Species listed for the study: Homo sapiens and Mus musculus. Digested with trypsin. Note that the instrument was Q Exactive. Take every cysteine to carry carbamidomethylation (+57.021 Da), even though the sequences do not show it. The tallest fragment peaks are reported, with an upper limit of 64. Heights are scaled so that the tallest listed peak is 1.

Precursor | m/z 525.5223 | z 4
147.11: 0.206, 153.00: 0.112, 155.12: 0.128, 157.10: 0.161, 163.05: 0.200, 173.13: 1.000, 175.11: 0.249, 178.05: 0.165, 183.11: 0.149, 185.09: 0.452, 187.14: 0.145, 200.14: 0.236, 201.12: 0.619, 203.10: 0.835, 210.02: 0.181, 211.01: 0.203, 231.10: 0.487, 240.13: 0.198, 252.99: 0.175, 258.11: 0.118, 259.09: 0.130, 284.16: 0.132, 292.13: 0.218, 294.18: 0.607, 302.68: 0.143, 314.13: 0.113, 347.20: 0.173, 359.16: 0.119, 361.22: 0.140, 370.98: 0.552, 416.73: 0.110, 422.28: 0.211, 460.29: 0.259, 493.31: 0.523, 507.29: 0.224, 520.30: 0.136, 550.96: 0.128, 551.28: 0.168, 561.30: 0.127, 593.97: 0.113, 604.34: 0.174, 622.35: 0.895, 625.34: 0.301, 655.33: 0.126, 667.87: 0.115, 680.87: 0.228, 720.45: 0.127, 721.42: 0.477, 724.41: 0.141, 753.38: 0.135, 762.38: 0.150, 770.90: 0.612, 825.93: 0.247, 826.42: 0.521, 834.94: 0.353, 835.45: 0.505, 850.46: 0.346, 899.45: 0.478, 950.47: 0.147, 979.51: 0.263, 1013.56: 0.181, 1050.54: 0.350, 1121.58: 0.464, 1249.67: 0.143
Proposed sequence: VTTEQYQKAAEEVEAKFK
Match probability: 99%
Theoretical neutral mass: 2098.0582 Da | Explained intensity: 73% | Backbone bonds with an ion: 15 of 17 | Protein match: MICOS complex subunit MIC19 (CHCHD3, Q9NX63) | Organism: Homo sapiens | Neutral mass: 2098.060 Da
Annotation: 147.11: y1; 173.13: a2; 175.11: TT-28 internal; 183.11: b2-18; 185.09: TT-18 internal; 200.14: KA internal; 201.12: b2; 203.10: TT internal; 231.10: TE internal; 258.11: EQ internal; 259.09: EE internal; 284.16: y7^3; 292.13: QY internal; 294.18: y2; 302.68: y5-18^2; 347.20: AKF internal; 359.16: TEQ internal; 361.22: y6^2; 416.73: y7-18^2; 422.28: y3; 493.31: y4; 561.30: y10^2; 604.34: y5-18; 622.35: y5; 625.34: y11^2; 680.87: y12-17^2; 721.42: y6; 762.38: y13-17^2; 770.90: y13^2; 825.93: y14-18^2; 826.42: y14-17^2; 834.94: y14^2; 850.46: y7; 899.45: y15^2; 979.51: y8; 1050.54: y9; 1121.58: y10; 1249.67: y11